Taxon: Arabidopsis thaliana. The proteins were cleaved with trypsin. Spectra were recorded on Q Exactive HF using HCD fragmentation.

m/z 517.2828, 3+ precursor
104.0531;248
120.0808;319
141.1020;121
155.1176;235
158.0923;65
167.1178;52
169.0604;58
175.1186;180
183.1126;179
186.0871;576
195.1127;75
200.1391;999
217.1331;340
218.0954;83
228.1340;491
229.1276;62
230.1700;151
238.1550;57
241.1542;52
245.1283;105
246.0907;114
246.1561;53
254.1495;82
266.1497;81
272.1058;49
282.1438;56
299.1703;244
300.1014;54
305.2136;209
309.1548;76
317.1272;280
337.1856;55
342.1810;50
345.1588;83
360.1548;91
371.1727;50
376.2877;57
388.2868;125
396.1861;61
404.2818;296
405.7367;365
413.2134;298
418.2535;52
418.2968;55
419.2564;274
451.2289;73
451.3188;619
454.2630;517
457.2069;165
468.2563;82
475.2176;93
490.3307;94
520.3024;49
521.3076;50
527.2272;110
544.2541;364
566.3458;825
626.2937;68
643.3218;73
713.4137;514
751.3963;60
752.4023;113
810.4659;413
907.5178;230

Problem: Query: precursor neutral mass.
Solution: With 1.00728 as the proton mass, (m/z − 1.00728) × 3 = 1548.827 Da.

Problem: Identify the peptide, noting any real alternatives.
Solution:
- NIANMVPPFDK(+304.21) - 0.99

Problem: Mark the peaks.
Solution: [(104.0531, "imm(M)"), (120.0808, "imm(F)"), (158.0923, "int AN-CO"), (167.1178, "int PP-CO"), (186.0871, "int AN"), (195.1127, "int PP"), (200.1391, "a2"), (217.1331, "int PF-CO"), (218.0954, "int NM-CO"), (228.1340, "b2"), (245.1283, "int PF"), (246.0907, "int NM"), (282.1438, "b3-NH3"), (299.1703, "b3"), (305.2136, "cleaved tag"), (317.1272, "int ANM"), (342.1810, "int PPF"), (345.1588, "int NMV"), (360.1548, "int PFD"), (396.1861, "b4-NH3"), (405.7367, "y4++"), (413.2134, "b4"), (451.3188, "y1"), (454.2630, "y5++"), (457.2069, "int PPFD"), (527.2272, "b5-NH3"), (544.2541, "b5"), (566.3458, "y2"), (626.2937, "b6-NH3"), (643.3218, "b6"), (713.4137, "y3"), (810.4659, "y4"), (907.5178, "y5")]

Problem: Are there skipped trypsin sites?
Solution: There are none.

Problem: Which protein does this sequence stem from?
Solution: Beta carbonic anhydrase 1, chloroplastic (BCA1, P27140), residues 190 to 200 (shared; other genes: 8).

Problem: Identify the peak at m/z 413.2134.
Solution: m/z 413.2134, ion b4, the first 4 residues (NIAN), charge 1+.